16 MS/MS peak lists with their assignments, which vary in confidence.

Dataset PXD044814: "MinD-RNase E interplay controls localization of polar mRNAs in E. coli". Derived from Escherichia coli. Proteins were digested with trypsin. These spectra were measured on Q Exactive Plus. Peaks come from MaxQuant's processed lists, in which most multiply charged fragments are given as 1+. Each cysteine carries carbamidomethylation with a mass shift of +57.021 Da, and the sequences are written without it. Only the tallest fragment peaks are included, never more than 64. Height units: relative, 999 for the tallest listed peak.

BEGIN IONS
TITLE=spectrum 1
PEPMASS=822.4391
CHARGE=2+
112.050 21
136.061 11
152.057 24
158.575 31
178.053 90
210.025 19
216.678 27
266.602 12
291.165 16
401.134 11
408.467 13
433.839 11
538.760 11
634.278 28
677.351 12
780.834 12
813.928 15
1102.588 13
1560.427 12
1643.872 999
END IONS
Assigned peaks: 291.165 -> y3 +GSK, 1102.588 -> y10, 677.351 -> b12++, 813.928 -> prec-NH3++, 1643.872 -> prec
Sequence: GLIEESVNRVQQGSK
Assignment confidence: 60%

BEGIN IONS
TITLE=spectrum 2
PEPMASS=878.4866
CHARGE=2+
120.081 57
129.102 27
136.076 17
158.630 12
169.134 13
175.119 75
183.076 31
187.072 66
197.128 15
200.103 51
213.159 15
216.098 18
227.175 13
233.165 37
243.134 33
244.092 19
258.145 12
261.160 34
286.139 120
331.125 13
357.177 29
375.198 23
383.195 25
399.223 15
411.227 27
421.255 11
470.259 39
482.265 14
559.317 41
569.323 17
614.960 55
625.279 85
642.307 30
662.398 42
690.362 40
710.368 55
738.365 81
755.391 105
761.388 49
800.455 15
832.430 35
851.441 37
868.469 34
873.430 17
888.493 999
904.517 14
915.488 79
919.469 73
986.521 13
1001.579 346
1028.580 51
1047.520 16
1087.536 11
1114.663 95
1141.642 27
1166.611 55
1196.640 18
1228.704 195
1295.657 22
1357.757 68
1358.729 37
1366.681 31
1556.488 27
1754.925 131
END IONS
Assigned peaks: 175.119 -> y1 +R, 662.398 -> y6, 888.493 -> y8 +PE, 1001.579 -> y9 +I, 1114.663 -> y10 +L, 1228.704 -> y11 +N, 1357.757 -> y12 +E, 187.072 -> b2 +GE, 286.139 -> b3 +V, 399.223 -> b4 +L, 642.307 -> b6 +EN, 755.391 -> b7 +L, 868.469 -> b8 +I, 625.279 -> b6-NH3, 738.365 -> b7-NH3, 851.441 -> b8-NH3, 1295.657 -> b12-NH3, 1366.681 -> b13-NH3, 258.145 -> a3, 213.159 -> internal-VL, 216.098 -> internal-EN-CO, 227.175 -> internal-LI, 243.134 -> internal-LE, 244.092 -> internal-EN, 357.177 -> internal-LEN, 411.227 -> internal-IPEA, 470.259 -> internal-LENL, 120.081 -> Imm-F
Sequence: GEVLENLIPEAFAVVR
Assignment confidence: 99%

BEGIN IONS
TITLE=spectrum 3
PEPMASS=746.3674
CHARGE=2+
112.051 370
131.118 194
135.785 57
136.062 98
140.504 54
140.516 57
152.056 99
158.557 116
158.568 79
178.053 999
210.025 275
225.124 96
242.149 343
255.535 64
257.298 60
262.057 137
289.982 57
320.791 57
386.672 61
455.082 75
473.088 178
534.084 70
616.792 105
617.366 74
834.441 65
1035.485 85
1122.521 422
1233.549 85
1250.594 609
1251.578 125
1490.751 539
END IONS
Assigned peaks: 617.366 -> y5, 1035.485 -> y9, 1122.521 -> y10 +S, 1250.594 -> y11 +Q, 242.149 -> b2 +LQ, 1233.549 -> y11-NH3, 616.792 -> y11-H2O++, 225.124 -> b2-NH3
Sequence: LQQSSDSELDTLR
Assignment confidence: 90%

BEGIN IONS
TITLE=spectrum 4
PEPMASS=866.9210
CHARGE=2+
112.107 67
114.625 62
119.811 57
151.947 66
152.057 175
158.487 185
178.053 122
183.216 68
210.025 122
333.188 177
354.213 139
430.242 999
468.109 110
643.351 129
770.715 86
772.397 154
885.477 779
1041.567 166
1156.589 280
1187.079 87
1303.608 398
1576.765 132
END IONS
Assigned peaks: 333.188 -> y3 +SAR, 430.242 -> y4 +P, 643.351 -> y6 +NV, 772.397 -> y7 +E, 885.477 -> y8 +L, 1041.567 -> y10 +GV, 1156.589 -> y11 +D, 1303.608 -> b13
Sequence: AGLGMM(ox)DGVLENVPSAR
Assignment confidence: 70%
Close rivals: AGLGM(ox)MDGVLENVPSAR, probability 20%

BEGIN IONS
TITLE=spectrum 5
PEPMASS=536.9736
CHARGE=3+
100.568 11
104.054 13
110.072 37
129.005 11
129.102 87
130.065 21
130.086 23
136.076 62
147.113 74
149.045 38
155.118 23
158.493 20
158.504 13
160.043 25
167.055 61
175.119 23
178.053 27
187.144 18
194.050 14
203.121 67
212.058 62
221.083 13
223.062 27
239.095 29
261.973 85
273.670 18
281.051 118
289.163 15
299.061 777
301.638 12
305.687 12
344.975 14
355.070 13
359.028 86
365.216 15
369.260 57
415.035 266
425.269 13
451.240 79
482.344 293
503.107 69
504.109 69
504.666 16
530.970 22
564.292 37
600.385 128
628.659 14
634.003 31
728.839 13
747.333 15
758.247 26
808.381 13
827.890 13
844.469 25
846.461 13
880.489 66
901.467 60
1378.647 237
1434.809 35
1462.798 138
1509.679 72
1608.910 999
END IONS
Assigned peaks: 147.113 -> y1 +K, 600.385 -> y5, 365.216 -> y6++ +E, 901.467 -> y8 +GD, 451.240 -> y8++, 564.292 -> y10++ +PE, 369.260 -> b3 +RIV, 482.344 -> b4 +L, 880.489 -> b8, 1462.798 -> b13, 129.102 -> y1-H2O, 130.086 -> y1-NH3, 1434.809 -> y13-H2O, 530.970 -> prec-H2O+++, 1608.910 -> prec
Sequence: RIVLPEGDEPRTVK
Assignment confidence: 99%

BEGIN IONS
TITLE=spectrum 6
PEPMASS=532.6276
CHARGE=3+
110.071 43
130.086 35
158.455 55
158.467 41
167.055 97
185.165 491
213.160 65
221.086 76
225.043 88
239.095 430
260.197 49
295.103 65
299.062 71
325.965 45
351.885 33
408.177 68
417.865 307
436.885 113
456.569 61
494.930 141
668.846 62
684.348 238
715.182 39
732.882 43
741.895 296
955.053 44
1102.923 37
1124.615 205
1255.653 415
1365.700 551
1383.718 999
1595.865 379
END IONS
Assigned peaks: 260.197 -> y2 +IK, 1124.615 -> y9, 1255.653 -> y10 +M, 1383.718 -> y11 +Q, 741.895 -> y12++ +V, 494.930 -> y12+++, 213.160 -> b2 +IV, 668.846 -> b11++, 130.086 -> y1-NH3, 1365.700 -> y11-H2O, 732.882 -> y12-H2O++, 185.165 -> a2, 1595.865 -> prec, 110.071 -> Imm-H
Sequence: IVQMHANKREEIK
Assignment confidence: 90%

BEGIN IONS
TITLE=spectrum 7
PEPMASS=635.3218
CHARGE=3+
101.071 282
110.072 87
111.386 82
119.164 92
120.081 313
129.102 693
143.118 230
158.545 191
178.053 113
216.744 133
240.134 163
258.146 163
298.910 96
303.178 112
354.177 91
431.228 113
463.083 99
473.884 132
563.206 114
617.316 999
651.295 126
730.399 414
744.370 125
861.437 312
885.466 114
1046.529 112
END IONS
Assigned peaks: 303.178 -> y2 +QR, 431.228 -> y3 +Q, 617.316 -> y4 +W, 730.399 -> y5 +I, 861.437 -> y6 +M, 1046.529 -> y8 +GQ, 258.146 -> b3 +VSA, 240.134 -> b3-H2O, 101.071 -> Imm-Q
Sequence: VSAVLMEQGQMIWQQR
Assignment confidence: 90%

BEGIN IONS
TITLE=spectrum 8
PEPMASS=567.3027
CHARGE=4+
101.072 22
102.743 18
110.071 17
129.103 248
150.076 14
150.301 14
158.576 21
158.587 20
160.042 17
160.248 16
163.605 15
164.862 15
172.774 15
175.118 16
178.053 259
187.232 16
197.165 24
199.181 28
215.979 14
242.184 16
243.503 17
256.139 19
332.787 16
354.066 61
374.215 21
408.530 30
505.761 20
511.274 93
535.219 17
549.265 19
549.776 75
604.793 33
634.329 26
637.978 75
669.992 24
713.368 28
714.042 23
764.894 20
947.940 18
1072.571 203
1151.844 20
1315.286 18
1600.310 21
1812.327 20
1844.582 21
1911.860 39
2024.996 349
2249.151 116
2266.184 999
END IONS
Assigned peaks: 175.118 -> y1 +R, 374.215 -> y4 +AAG, 511.274 -> y5 +H, 256.139 -> y5++, 505.761 -> y10++, 549.265 -> y11++ +S, 637.978 -> y19+++, 2024.996 -> y20 +I, 713.368 -> y21+++ +L, 242.184 -> b2 +KL, 764.894 -> b15++, 604.793 -> y12-NH3++, 947.940 -> y19-NH3++, 2266.184 -> prec, 101.072 -> Imm-Q, 110.071 -> Imm-H
Sequence: KLIDASADKVQSGSQQVHAAGR
Assignment confidence: 90%

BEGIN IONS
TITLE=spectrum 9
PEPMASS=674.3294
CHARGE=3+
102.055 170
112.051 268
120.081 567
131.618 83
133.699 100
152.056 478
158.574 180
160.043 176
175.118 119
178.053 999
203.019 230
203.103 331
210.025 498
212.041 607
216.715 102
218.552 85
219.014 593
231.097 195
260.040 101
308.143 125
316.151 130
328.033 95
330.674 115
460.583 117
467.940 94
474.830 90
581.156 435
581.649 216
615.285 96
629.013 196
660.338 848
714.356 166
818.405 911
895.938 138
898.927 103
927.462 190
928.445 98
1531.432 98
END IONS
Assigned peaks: 660.338 -> y6, 330.674 -> y6++, 818.405 -> y8 +GT, 895.938 -> y16++, 231.097 -> b2 +TE, 615.285 -> b5 +NNR, 308.143 -> b5++, 714.356 -> b6 +V, 927.462 -> b8 +VN, 203.103 -> a2, 102.055 -> Imm-E, 120.081 -> Imm-F
Sequence: TENNRVVNFEGTPDMIGK
Assignment confidence: 90%

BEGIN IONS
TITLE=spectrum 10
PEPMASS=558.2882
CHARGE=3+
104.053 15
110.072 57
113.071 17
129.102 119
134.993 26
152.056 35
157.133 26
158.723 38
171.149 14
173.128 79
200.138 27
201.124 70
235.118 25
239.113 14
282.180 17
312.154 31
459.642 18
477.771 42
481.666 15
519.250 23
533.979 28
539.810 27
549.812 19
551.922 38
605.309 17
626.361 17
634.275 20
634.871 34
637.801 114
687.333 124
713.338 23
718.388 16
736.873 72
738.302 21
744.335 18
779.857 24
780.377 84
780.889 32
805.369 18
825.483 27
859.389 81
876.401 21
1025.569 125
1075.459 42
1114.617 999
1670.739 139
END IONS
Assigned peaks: 519.250 -> y4, 634.275 -> y5 +D, 859.389 -> y7 +PQ, 1075.459 -> y9 +SE, 637.801 -> y11++ +AK, 687.333 -> y12++ +V, 736.873 -> y13++ +V, 780.377 -> y14++ +S, 201.124 -> b2 +LS, 744.335 -> y6-H2O, 282.180 -> b3-H2O, 173.128 -> a2
Sequence: LSVVAKSEPQDEQSR
Assignment confidence: 99%

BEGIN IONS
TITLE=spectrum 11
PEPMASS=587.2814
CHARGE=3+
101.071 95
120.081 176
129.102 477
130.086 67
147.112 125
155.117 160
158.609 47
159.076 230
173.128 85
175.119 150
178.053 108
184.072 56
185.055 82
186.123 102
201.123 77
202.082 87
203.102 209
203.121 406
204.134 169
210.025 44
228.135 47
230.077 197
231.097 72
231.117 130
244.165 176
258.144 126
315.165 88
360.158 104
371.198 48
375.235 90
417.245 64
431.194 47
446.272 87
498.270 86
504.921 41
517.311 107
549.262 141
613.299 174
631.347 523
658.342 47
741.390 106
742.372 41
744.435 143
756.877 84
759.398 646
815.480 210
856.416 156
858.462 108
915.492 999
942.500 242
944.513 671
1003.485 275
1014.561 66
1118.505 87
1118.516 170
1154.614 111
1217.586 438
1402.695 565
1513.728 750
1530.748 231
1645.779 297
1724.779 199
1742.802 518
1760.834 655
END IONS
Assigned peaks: 147.112 -> y1 +K, 204.134 -> y2 +G, 498.270 -> y4 +FF, 613.299 -> y5 +D, 741.390 -> y6 +K, 371.198 -> y6++, 856.416 -> y7 +D, 1003.485 -> y8 +F, 1118.516 -> y9 +D, 1217.586 -> y10 +V, 1402.695 -> y12 +GK, 1530.748 -> y13 +Q, 1645.779 -> y14 +D, 549.262 -> y14+++, 230.077 -> b2 +ND, 129.102 -> y1-H2O, 130.086 -> y1-NH3, 186.123 -> y2-H2O, 1513.728 -> y13-NH3, 756.877 -> y13-H2O++, 202.082 -> a2, 101.071 -> Imm-Q, 120.081 -> Imm-F
Sequence: NDQGKVDFDKDFFGK
Assignment confidence: 99%

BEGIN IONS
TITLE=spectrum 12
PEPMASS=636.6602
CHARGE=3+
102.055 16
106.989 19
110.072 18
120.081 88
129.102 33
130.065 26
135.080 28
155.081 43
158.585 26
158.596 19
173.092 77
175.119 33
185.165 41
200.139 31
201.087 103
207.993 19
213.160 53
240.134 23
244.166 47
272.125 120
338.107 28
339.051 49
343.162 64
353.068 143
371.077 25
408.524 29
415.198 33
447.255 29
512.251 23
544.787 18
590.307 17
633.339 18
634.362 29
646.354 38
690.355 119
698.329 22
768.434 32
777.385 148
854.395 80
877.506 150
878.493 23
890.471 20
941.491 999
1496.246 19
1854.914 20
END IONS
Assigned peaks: 244.166 -> y2 +PK, 941.491 -> y8, 201.087 -> b2 +AE, 272.125 -> b3 +A, 343.162 -> b4 +A, 854.395 -> b11, 129.102 -> y1-H2O, 690.355 -> y14-H2O++, 173.092 -> a2, 155.081 -> internal-PG, 240.134 -> internal-AAP, 415.198 -> internal-IPGM(ox), 512.251 -> internal-PGM(ox)LP, 698.329 -> internal-PGM(ox)LPW, 102.055 -> Imm-E
Sequence: AEAAPAATGGGIPGM(ox)LPWPK
Assignment confidence: 90%

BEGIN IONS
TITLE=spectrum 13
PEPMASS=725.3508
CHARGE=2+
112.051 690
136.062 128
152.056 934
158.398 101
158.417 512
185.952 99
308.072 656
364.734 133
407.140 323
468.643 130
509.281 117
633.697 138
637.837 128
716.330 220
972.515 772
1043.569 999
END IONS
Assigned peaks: 972.515 -> y9, 1043.569 -> y10 +A, 308.072 -> b2 +M(ox)C, 407.140 -> b3 +V
Sequence: M(ox)CVAGLNTANVQR
Assignment confidence: 90%

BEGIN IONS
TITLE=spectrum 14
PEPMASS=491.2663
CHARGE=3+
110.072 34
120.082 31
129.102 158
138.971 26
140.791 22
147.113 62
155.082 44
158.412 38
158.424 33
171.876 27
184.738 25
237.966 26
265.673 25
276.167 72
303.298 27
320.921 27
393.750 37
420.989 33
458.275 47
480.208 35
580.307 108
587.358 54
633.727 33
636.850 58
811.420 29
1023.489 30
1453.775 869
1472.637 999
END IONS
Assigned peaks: 587.358 -> y5, 393.750 -> y7++ +KA, 458.275 -> y8++ +E, 580.307 -> y10++ +ED, 636.850 -> y11++ +L
Sequence: QALEDEKAKLNGR
Assignment confidence: 90%

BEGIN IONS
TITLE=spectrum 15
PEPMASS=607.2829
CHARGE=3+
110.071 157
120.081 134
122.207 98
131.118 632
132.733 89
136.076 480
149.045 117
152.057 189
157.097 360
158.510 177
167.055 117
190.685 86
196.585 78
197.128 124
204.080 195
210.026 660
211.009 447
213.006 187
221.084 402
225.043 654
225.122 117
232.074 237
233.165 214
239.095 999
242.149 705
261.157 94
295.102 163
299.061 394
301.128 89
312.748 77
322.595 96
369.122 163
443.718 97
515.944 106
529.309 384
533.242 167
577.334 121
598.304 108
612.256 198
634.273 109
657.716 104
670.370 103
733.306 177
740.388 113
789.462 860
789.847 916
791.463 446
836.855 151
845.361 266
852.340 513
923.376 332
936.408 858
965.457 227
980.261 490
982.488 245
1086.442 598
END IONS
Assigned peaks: 634.273 -> y5, 852.340 -> y7 +SM, 923.376 -> y8 +A, 1086.442 -> y9 +Y, 612.256 -> y10++ +H, 733.306 -> y12++ +NQ, 789.847 -> y13++ +I, 242.149 -> b2 +LQ, 845.361 -> y14-NH3++, 225.122 -> b2-NH3, 110.071 -> Imm-H, 136.076 -> Imm-Y
Sequence: LQINQHYASMCNNAR
Assignment confidence: 99%

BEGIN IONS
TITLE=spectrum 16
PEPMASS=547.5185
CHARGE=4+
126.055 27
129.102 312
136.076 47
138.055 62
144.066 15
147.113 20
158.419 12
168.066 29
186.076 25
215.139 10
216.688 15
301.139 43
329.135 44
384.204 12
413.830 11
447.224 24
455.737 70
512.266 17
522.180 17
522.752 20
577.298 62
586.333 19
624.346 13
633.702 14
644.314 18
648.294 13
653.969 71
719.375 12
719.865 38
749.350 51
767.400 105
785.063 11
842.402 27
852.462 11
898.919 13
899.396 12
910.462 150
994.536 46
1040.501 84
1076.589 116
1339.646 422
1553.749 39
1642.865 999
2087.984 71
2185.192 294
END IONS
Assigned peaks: 1040.501 -> y9, 577.298 -> y10++ +L, 1339.646 -> y12 +GE, 447.224 -> y12+++, 719.865 -> y13++ +V, 1553.749 -> y14 +D, 898.919 -> y16++ +NE, 653.969 -> y17+++ +Y, 2087.984 -> y18 +K, 522.752 -> y18++++, 749.350 -> b6, 136.076 -> Imm-Y
Sequence: VKYNEDVGELHRTDANGNR
Assignment confidence: 90%